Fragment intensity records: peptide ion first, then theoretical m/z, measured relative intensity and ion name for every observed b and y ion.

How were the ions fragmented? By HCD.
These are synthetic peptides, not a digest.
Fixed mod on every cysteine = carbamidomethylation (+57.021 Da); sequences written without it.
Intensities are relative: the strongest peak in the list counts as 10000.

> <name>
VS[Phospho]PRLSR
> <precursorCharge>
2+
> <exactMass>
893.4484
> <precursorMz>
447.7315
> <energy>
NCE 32
	175.119 <1899> (y1)
	262.151 <400> (y2)
	314.698 <10000> (y5^2+)
	375.235 <1899> (y3)
	628.389 <200> (y5)

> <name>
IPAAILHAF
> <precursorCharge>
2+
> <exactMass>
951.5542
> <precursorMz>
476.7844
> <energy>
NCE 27
	166.086 <700> (y1)
	211.144 <500> (b2)
	237.123 <400> (y2)
	282.181 <100> (b3)
	353.218 <300> (b4)
	358.726 <400> (b7^2+)
	374.182 <600> (y3)
	394.245 <200> (b8^2+)
	420.242 <10000> (y8^2+)
	466.302 <300> (b5)
	487.266 <400> (y4)
	579.386 <100> (b6)
	600.350 <400> (y5)
	671.388 <1200> (y6)
	716.445 <100> (b7)
	742.425 <1899> (y7)
	839.477 <1500> (y8)

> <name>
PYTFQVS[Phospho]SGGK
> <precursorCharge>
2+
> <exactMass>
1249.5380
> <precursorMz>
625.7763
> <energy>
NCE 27
	147.113 <1000> (y1)
	204.134 <400> (y2)
	261.123 <10000> (b2)
	261.156 <800> (y3)
	348.188 <1500> (y4)
	362.171 <5601> (b3)
	509.239 <1200> (b4)
	515.186 <2000> (y5)
	637.298 <1700> (b5)
	736.366 <900> (b6)
	889.382 <3301> (y8)
	990.429 <7598> (y9)
	1153.493 <2300> (y10)

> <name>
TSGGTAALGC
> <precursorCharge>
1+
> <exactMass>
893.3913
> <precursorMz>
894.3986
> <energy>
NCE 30
	179.048 <3333> (y1)
	236.070 <8809> (y2)
	303.130 <2856> (b4)
	349.154 <5239> (y3)
	404.178 <1190> (b5)
	420.191 <3809> (y4)
	475.215 <4285> (b6)
	491.228 <1666> (y5)
	546.252 <10000> (b7)
	659.336 <5952> (b8)
	716.357 <1666> (b9)